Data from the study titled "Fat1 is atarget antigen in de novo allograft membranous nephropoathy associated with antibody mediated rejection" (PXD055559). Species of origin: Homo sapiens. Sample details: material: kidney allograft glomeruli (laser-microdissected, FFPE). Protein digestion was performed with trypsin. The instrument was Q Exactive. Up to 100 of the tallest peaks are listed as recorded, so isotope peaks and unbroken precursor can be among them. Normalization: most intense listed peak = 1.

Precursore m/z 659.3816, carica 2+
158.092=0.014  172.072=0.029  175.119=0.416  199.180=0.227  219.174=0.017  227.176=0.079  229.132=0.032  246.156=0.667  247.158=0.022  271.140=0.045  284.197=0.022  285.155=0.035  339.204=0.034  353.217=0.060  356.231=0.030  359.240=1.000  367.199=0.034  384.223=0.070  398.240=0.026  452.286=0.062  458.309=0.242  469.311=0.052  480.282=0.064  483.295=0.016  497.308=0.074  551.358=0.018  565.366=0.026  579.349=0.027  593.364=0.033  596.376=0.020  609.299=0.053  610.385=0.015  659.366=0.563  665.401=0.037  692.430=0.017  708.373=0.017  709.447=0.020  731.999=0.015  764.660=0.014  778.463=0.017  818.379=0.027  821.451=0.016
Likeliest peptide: LLGNVLVC[+47.9847]VLAR, fairly confident
Modifications: trioxidation on C8
Molecular formula: C57H104N16O17S
Theoretical neutral mass: 1316.7486 Da
Precursor mass error: +0.0 ppm
Share of listed intensity explained: 76%
Bonds covered: 10 of 11
From protein: Hemoglobin subunit delta (HBD, P02042)
Protein positions: 106-117
Species: Homo sapiens
Measured neutral mass: 1316.749 Da
Order taken from the database: none
Labelled peaks:
175.119	y1
246.156	y2
359.240	y3
458.309	y4
609.299	y5
708.373	y6
821.451	y7
227.176	b2
284.197	b3
398.240	b4
497.308	b5
610.385	b6
158.092	y1-NH3
229.132	y2-NH3
480.282	b5-NH3
593.364	b6-NH3
692.430	b7-NH3
199.180	a2
469.311	a5
172.072	int(GN)
271.140	int(GNV)
285.155	int(LGN)
384.223	int(LGNV)
247.158	y2 isotope